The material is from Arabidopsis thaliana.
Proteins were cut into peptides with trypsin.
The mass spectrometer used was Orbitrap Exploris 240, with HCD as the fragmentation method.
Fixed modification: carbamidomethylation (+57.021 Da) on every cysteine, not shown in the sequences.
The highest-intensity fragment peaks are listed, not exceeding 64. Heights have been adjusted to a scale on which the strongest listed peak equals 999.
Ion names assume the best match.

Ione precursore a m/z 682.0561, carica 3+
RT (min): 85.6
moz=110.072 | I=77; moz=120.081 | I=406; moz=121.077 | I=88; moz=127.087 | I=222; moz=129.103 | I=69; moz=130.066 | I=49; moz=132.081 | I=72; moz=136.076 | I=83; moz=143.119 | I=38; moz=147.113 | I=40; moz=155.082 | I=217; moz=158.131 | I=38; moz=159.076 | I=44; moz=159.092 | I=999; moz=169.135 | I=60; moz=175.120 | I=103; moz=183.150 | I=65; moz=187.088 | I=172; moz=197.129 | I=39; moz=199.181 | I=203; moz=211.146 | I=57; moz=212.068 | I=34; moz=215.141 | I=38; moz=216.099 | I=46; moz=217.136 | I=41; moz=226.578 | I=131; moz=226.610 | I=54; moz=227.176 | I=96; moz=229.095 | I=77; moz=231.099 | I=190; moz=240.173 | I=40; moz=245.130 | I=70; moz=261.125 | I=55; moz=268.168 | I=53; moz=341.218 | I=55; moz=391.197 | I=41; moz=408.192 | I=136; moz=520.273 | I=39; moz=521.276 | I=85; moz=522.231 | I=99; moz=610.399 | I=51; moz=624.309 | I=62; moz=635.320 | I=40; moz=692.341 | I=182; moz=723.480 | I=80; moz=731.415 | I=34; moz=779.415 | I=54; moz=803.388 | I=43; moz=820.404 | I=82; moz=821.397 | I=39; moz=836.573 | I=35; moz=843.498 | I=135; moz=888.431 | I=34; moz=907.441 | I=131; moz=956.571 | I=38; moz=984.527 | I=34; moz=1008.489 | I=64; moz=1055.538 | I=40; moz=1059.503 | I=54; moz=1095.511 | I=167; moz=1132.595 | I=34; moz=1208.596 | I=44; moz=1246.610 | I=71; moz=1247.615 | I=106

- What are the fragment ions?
  y1 (175.120), y3 (391.197), y4 (522.231), y5 (635.320), y6 (692.341), y7 (820.404), y8 (907.441), y9 (1008.489), y10 (1095.511), y11 (1208.596), b2 (227.176), b4 (341.218), b8 (723.480), b9 (836.573), y7-NH3 (803.388), a2 (199.181)

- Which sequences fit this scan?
  ILGGIGIVILSTSQGIMTDR
Estimated probability: 0.99

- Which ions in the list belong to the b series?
  b2, b4, b8 and b9.

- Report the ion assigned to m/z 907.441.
  m/z 907.441 is assigned as y8, that is, the last 8 residues (SQGIMTDR), charge 1+.

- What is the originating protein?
  Small ribosomal subunit protein uS8c (rps8, P56801), residues 99 to 118.

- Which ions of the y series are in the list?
  y1, y3, y4, y5, y6, y7, y8, y9, y10 and y11.